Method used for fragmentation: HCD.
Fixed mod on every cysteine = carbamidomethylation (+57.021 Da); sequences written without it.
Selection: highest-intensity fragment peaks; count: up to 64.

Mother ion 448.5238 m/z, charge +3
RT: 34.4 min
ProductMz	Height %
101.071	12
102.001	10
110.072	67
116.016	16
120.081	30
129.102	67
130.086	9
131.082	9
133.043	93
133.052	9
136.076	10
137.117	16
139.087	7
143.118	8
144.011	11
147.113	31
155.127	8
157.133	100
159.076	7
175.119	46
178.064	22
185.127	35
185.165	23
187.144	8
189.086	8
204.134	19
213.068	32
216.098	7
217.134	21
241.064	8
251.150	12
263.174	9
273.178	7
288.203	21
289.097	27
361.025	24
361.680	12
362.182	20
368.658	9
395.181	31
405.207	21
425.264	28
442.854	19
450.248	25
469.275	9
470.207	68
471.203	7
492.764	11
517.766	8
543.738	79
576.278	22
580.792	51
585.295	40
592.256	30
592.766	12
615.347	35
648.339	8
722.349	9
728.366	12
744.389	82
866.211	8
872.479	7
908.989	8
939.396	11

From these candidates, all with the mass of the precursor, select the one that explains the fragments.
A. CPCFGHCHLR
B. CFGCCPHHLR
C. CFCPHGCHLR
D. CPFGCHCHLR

D, sequence CPFGCHCHLR.

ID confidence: 99%
Explained peaks: {"175.119": "y1", "288.203": "y2", "425.264": "y3", "585.295": "y4", "722.349": "y5", "361.680": "y5^2", "939.396": "y7", "470.207": "y7^2", "543.738": "y8^2", "592.256": "y9^2", "395.181": "y9^3", "133.043": "a1", "442.854": "prec-17^3", "110.072": "imm(H)", "120.081": "imm(F)"}